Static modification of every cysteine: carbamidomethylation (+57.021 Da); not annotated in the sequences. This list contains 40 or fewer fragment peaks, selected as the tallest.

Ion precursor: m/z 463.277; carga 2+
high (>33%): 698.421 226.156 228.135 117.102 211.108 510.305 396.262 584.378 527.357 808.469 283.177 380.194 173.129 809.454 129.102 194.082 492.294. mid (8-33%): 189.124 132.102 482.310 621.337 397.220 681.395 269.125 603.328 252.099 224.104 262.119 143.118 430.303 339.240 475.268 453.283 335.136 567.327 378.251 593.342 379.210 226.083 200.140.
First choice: VQNGPKLGL, probability 99%
Mods: none
Elemental formula: C41H72N12O12
Theoretical neutral mass: 924.5393 Da
Intensity explained: 48%
Backbone bonds with an ion: 6 of 8
Measured neutral mass: 924.539 Da
Stretches of unproven order: V1-Q2, K6-L7
Fragment annotation:
m/z 132.102: y1
m/z 189.124: y2
m/z 200.140: a2
m/z 211.108: b2-17
m/z 228.135: b2
m/z 269.125: internal NGP
m/z 283.177: internal GPK
m/z 339.240: internal PKL
m/z 396.262: internal GPKL
m/z 397.220: internal NGPK
m/z 430.303: y4
m/z 527.357: y5
m/z 584.378: y6
m/z 681.395: y7-17
m/z 698.421: y7
m/z 809.454: y8-17

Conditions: The sample was prepared from Caenorhabditis elegans. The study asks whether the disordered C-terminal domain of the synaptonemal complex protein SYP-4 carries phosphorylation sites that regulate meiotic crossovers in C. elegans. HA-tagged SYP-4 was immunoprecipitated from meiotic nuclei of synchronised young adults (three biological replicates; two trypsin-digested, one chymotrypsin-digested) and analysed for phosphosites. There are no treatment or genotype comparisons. Experimental condition: strain: syp-4::ha(ie29); gfp::cosa-1(meIs8); genotype: HA-tagged SYP-4, GFP-tagged COSA-1; material: meiotic nuclei from germline; time: young adult (48 hours after L1); medium: peptone-enriched nematode growth medium with E. coli OP50; treatment: bait: anti-HA antibody (SYP-4::HA); extract: anti-HA immunoprecipitation, in-gel digestion. Proteolytic enzyme: chymotrypsin.